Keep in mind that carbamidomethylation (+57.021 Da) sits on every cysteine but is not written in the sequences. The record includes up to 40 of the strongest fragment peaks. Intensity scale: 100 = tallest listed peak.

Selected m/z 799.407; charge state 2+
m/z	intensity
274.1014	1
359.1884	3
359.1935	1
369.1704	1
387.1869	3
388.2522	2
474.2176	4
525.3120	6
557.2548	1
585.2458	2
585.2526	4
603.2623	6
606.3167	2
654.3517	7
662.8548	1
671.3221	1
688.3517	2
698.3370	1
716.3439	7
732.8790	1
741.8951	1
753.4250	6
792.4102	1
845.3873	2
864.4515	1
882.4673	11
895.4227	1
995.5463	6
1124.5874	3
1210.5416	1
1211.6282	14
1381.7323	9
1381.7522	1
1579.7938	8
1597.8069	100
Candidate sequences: {"DTGLSEIEVEHAGLK": 0.99}
Modifications: none
Chemical formula: C68H112N18O26
Calculated monoisotopic mass: 1596.7995 Da
Bond coverage: 11 of 14
Source protein: Biotin carboxyl carrier protein of acetyl-CoA carboxylase (CCNA_01960, A0A0H3C9I8)
Species: Caulobacter vibrioides
Marked peaks: y4+ (388.25), y5+ (525.31), y6+ (654.35), y7+ (753.43), y8+ (882.47), y9+ (995.55), y10+ (1124.59), y11+ (1211.63), y11++ (606.32), y12++ (662.85), y13+ (1381.73), y14++ (741.90), b3+ (274.10), b4+ (387.19), b5+ (474.22), b6+ (603.26), b7+ (716.34), b8+ (845.39), b11+ (1210.54), y8-H2O+ (864.45), y14-H2O++ (732.88), b4-H2O+ (369.17), b6-H2O+ (585.25), b7-H2O+ (698.34), a4+ (359.19), a7+ (688.35), p+ (1597.81)

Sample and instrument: The material is from Caulobacter vibrioides NA1000. The protease here was trypsin. The instrument was timsTOF Pro.